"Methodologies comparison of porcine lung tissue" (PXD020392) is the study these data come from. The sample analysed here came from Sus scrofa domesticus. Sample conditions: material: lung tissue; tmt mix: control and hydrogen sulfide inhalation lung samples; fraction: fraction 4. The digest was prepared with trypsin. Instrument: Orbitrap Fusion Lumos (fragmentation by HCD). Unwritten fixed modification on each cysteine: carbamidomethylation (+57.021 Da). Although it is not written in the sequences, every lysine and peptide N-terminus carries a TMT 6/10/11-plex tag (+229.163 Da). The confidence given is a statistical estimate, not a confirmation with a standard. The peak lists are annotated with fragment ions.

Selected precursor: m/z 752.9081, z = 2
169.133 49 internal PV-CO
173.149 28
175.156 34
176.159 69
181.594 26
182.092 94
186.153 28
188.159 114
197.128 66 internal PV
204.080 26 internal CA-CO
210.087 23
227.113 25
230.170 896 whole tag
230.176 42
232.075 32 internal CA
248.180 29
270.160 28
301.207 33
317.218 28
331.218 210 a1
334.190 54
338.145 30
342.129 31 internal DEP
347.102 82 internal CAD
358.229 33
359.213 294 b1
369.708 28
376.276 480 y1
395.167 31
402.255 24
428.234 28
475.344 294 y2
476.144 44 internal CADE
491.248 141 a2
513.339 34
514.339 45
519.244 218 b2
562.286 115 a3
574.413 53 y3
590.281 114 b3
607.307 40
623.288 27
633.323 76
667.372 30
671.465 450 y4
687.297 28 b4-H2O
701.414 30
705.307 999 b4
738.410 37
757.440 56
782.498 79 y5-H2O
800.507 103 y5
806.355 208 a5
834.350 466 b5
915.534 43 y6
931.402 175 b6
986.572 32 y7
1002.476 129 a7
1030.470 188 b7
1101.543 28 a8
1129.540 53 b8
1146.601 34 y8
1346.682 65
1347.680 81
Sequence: ECADEPVVK (0.99)
Modifications: only the fixed ones; Monoisotopic mass: 1503.8009 Da; Precursor error: +0.5 ppm; Matched intensity: 82%; Protein match: Golgi apparatus protein 1 (GLG1, A0A0B8RVW2); Protein positions: 188-196; Measured neutral mass: 1503.802 Da; Order taken from the database: none